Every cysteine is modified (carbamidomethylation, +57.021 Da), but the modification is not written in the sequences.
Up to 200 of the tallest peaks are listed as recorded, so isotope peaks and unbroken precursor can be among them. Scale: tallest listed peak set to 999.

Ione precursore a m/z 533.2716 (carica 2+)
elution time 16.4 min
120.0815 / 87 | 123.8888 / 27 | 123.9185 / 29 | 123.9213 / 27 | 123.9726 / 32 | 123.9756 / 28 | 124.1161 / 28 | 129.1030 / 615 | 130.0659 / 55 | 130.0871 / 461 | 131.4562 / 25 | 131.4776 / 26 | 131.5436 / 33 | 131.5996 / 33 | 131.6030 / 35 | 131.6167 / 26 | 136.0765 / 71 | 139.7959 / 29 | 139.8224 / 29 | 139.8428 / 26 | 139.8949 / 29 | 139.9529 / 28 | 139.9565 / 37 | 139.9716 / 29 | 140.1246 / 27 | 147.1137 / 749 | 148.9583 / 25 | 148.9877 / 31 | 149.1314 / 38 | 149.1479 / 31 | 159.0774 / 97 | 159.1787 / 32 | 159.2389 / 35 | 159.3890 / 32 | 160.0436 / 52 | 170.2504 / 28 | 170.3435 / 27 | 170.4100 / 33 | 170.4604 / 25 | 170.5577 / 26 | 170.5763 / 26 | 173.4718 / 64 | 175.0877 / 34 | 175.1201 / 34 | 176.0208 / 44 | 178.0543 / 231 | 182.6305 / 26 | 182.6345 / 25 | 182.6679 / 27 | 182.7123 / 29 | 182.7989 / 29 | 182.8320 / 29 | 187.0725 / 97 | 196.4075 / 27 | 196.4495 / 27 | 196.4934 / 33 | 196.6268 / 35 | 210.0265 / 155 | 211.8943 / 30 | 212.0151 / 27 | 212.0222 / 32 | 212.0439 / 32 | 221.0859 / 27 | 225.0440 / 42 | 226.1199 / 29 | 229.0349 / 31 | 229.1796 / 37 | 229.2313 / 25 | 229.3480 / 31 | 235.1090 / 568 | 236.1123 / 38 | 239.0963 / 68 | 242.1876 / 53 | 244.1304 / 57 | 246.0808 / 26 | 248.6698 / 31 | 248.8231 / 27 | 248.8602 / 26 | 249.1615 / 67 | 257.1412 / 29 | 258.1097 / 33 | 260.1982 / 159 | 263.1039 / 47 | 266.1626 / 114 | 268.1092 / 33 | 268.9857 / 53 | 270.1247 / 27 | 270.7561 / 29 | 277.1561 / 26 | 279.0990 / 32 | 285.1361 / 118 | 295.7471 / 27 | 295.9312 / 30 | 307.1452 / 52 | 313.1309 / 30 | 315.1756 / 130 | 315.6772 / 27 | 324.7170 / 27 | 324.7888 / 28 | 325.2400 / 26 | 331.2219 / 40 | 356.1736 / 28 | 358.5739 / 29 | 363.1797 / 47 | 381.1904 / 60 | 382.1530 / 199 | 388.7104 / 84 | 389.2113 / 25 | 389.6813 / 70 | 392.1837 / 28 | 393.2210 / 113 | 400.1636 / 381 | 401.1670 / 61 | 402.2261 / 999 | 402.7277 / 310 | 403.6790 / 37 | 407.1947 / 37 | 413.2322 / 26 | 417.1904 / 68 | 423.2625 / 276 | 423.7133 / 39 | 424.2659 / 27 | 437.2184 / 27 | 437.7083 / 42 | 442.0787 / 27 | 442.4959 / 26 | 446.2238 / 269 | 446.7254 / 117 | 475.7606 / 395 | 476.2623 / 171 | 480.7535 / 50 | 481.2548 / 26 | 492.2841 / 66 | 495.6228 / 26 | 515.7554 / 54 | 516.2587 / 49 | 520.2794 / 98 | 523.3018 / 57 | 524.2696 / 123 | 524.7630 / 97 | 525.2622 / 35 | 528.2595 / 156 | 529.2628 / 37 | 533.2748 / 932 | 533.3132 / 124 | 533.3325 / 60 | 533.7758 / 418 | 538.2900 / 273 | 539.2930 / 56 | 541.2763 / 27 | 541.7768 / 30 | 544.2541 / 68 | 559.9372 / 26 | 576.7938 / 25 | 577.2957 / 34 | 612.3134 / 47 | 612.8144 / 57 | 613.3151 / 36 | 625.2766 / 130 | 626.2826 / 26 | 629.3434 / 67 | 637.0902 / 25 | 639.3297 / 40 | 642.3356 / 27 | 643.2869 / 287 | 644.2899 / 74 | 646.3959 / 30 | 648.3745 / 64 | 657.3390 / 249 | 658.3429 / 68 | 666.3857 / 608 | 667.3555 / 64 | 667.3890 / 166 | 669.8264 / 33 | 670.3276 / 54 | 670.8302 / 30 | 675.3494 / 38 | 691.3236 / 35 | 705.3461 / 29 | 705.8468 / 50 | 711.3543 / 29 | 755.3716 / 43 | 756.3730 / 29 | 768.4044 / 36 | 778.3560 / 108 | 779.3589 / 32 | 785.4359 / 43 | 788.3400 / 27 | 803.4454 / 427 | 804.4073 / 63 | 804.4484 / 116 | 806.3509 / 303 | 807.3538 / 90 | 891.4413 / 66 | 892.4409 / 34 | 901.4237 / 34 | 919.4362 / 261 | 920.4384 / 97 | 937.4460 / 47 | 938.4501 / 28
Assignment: DFHKDYLK
Chance of being right: 0.99
PTMs: none
Monoisotopic mass: 1064.5291 Da
Precursor mass error: -0.4 ppm
Explained intensity: 66%
Backbone bonds with an ion: 7 of 7
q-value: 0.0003
Protein match: 4Fe-4S ferredoxin (KsCSTR_40350, Q1Q7P0)
Cleavage: one end was not made by the enzyme
Order not fixed by the main ion series: none
Explained peaks: 147.1137: y1; 260.1982: y2; 423.2625: y3; 538.2900: y4; 666.3857: y5; 803.4454: y6; 402.2261: y6²⁺; 475.7606: y7²⁺; 263.1039: b2; 400.1636: b3; 528.2595: b4; 643.2869: b5; 806.3509: b6; 403.6790: b6²⁺; 919.4362: b7; 129.1030: y1-H2O; 130.0871: y1-NH3; 242.1876: y2-H2O; 520.2794: y4-H2O; 648.3745: y5-H2O; 785.4359: y6-H2O; 393.2210: y6-H2O²⁺; 382.1530: b3-H2O; 625.2766: b5-H2O; 788.3400: b6-H2O; 901.4237: b7-H2O; 235.1090: a2; 778.3560: a6; 891.4413: a7; 524.2696: p-H2O²⁺; 524.7630: p-NH3²⁺; 533.2748: p²⁺; 244.1304: int KD; 249.1615: int YL-CO; 257.1412: int FH-CO; 266.1626: int HK; 277.1561: int YL; 279.0990: int DY; 285.1361: int FH; 381.1904: int HKD; 392.1837: int DYL; 407.1947: int KDY; 413.2322: int FHK; 544.2541: int HKDY; 120.0815: immonium F; 136.0765: immonium Y; 236.1123: a2 M+1; 401.1670: b3 M+1; 402.7277: y6²⁺ M+1; 424.2659: y3 M+1; 476.2623: y7²⁺ M+1; 525.2622: p-NH3²⁺ M+1; 529.2628: b4 M+1; 533.7758: p²⁺ M+1; 539.2930: y4 M+1; 626.2826: b5-H2O M+1; 644.2899: b5 M+1; 667.3890: y5 M+1; 779.3589: a6 M+1; 804.4484: y6 M+1; 807.3538: b6 M+1; 892.4409: a7 M+1; 920.4384: b7 M+1

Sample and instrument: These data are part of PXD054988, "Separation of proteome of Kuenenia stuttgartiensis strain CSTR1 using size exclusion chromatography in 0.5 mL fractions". Sample organism: Candidatus Kuenenia stuttgartensis. Sample details: run type: fraction series; strain: CSTR1; material: cell extract; extract: size exclusion fraction F17 (0.5 mL); fraction: F17. Digestion protease: trypsin. The instrument was Orbitrap Fusion, and the fragmentation method was HCD.